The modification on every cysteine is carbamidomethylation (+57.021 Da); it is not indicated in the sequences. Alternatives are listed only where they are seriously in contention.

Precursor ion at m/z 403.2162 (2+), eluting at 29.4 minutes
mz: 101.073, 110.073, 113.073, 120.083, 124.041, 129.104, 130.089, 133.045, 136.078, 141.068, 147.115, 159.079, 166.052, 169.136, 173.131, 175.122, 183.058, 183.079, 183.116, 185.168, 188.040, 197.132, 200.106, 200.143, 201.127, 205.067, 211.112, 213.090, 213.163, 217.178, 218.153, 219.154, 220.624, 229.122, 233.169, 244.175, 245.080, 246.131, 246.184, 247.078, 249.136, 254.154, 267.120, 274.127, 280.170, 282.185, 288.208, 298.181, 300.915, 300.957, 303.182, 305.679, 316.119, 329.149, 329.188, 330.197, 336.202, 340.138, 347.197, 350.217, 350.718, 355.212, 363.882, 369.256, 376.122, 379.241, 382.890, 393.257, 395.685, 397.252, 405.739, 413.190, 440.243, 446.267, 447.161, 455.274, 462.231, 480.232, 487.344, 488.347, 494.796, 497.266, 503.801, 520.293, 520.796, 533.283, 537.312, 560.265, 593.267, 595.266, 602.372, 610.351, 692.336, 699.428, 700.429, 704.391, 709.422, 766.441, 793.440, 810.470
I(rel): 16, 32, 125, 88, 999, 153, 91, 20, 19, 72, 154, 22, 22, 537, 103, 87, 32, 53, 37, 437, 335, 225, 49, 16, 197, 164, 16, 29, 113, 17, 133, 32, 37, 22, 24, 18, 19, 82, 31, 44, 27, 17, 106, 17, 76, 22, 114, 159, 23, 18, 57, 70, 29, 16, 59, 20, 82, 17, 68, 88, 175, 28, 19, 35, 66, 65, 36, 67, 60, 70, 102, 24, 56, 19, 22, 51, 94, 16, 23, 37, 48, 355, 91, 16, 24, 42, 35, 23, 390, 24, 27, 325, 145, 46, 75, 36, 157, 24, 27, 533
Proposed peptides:
* IVMDEAK, probability 95%
Modifications: none
Explained intensity: 22%
Bond coverage: 6 of 6
Observed mass: 804.418 Da
Ions assigned: 129.104 = y1-H2O, 130.089 = y1-NH3, 147.115 = y1, 185.168 = a2, 200.143 = y2-H2O, 201.127 = y2-NH3, 213.163 = b2, 218.153 = y2, 329.188 = y3-H2O, 347.197 = y3, 462.231 = y4, 593.267 = y5, 692.336 = y6

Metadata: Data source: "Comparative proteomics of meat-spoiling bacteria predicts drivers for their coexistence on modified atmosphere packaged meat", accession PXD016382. Experimental condition: material: bacterial cells; medium: meat simulation medium; time: exponential growth phase. Proteins were digested with trypsin. The instrument was Q Exactive HF-X, and the fragmentation method was HCD.